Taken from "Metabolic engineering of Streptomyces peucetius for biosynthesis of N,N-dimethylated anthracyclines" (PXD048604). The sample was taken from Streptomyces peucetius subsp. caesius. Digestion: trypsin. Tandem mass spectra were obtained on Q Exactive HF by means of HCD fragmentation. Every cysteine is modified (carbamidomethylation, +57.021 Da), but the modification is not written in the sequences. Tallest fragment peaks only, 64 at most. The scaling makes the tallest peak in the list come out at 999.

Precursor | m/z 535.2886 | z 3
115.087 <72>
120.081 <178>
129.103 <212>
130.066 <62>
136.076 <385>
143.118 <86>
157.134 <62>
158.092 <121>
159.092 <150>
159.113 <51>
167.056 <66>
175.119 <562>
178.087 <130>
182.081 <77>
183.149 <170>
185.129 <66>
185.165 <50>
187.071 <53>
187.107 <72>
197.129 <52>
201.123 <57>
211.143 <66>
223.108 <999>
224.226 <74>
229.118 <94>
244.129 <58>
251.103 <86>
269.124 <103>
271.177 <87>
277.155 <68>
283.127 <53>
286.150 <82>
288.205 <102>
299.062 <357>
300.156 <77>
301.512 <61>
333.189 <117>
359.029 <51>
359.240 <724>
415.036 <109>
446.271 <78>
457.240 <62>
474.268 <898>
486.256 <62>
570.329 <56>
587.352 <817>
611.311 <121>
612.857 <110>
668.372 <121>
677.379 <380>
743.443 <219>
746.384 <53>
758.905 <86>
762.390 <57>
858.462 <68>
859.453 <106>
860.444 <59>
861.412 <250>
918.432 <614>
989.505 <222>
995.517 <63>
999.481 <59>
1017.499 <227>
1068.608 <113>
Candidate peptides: {"SYERPLN(deam)GVIDALR": "99%"}
Calculated monoisotopic mass: 1602.8366 Da
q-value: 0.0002
Measured neutral mass: 1602.844 Da
Stretches of unproven order: P5-L6
Ions assigned:
136.076,imm(Y)
157.134,AL-CO internal
158.092,y1-NH3
175.119,y1
183.149,PL-CO internal
185.129,AL internal
187.071,DA internal
201.123,LN(deam)-CO internal
211.143,PL internal
223.108,a2
229.118,LN(deam) internal
251.103,b2
271.177,y2-NH3
286.150,ER internal
288.205,y2
300.156,IDA internal
359.240,y3
457.240,y4-NH3
474.268,y4
570.329,y5-NH3
587.352,y5
612.857,y11++
668.372,y12-H2O++
677.379,y12++
743.443,y7
746.384,b6
758.905,y13++
858.462,y8
861.412,b7
918.432,b8
989.505,a9
999.481,b9-H2O
1017.499,b9
1068.608,y10